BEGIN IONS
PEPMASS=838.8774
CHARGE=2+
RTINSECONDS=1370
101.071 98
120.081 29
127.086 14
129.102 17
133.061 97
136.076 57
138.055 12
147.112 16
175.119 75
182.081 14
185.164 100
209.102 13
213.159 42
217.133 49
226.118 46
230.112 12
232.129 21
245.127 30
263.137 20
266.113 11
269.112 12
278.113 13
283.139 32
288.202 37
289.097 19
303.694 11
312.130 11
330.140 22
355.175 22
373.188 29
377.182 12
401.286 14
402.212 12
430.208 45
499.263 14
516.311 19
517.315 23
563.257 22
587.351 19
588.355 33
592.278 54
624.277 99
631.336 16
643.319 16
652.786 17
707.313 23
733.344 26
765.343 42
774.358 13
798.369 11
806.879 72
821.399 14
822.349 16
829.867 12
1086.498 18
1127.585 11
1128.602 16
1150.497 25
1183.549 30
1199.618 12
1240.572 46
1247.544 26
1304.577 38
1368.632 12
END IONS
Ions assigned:
mz,ion
175.119,y1 +R
563.257,y5
707.313,y7 +GS
1150.497,y11
1247.544,y12 +P
624.277,y12^2+
1304.577,y13 +G
652.786,y13^2+
765.343,y15^2+ +PQ
245.127,b2 +FP
373.188,b3 +Q
430.208,b4 +G
499.263,y5-CH4SO
774.358,y8-CH4SO
1086.498,y11-CH4SO
1183.549,y12-CH4SO
592.278,y12-CH4SO^2+
1240.572,y13-CH4SO
1368.632,y14-CH4SO
733.344,y15-CH4SO^2+
355.175,b3-H2O
821.399,b8-H2O
217.133,a2
402.212,a4
806.879,precursor-CH4SO^2+
829.867,precursor-H2O^2+
283.139,int PQG
101.071,immonium Q
120.081,immonium F
Top candidate: FPQGPPSQMGSPM[Oxidation]GSR
Confidence in the match: firm
Mods: oxidation on M13; Calculated mass: 1675.7447 Da; Matched intensity: 55%; Bond coverage: 8 of 15; Protein: Paraspeckle component 1 (PSPC1, Q8WXF1); Protein positions: 467-482; Residues whose order the peaks leave open: P6-M9, G10-S11, P12-S15

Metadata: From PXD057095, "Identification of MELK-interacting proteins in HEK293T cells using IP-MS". Organism: Homo sapiens. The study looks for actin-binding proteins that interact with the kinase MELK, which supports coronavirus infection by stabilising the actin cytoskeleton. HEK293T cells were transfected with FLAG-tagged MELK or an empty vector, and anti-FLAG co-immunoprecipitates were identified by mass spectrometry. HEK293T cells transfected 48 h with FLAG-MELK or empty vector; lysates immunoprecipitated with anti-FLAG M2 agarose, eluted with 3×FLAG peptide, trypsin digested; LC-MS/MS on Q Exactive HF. Experimental condition: strain: HEK293T; material: cell lysate; extract: anti-FLAG immunoprecipitate, 3×FLAG peptide eluate; time: 48 h after transfection. Proteolysis was carried out with trypsin. How were the spectra acquired? On Q Exactive HF, using HCD.